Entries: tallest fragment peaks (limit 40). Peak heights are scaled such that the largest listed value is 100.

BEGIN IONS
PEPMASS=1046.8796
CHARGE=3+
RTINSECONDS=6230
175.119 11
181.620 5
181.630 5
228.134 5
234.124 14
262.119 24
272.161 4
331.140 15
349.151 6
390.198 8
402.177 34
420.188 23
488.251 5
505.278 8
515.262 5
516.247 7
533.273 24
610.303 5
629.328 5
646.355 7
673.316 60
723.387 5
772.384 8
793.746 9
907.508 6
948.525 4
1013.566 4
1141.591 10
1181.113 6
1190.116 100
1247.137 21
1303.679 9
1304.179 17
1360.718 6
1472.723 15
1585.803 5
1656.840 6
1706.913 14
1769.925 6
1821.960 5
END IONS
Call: NFSAIINPPQACILAIGASEDKLVPADNEK [near certain]
Elemental formula: C138H224N36O45S
Mass error: +3.3 ppm
Bonds covered: 15 of 29
Fragment ions:
m/z 228.134: internal IN
m/z 234.124: a2
m/z 262.119: b2
m/z 272.161: internal SAI
m/z 331.140: b3-18
m/z 349.151: b3
m/z 390.198: y3
m/z 402.177: b4-18
m/z 420.188: b4
m/z 505.278: a5
m/z 515.262: b5-18
m/z 516.247: b5-17
m/z 533.273: b5
m/z 610.303: internal PPQACI
m/z 646.355: b6
m/z 673.316: y6
m/z 772.384: y7
m/z 1013.566: y9
m/z 1141.591: y22^2
m/z 1181.113: y23-18^2
m/z 1190.116: y23^2
m/z 1247.137: y24^2
m/z 1303.679: y25^2
m/z 1304.179: y25^2 iso1
m/z 1472.723: y14
m/z 1585.803: y15
m/z 1656.840: y16
m/z 1769.925: y17

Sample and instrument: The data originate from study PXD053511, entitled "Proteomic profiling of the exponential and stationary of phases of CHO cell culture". The sample under study is from Cricetulus griseus. Conditions of this sample: strain: CHO-K1GS (non-antibody producing); material: cell pellet; medium: CD FortiCHO with 4 mM L-glutamine; treatment: cycloheximide before harvest; dose: 100 µg/ml for 5 min; time: 96 h (exponential phase). The digestion used trypsin. Setup: Orbitrap Eclipse, HCD.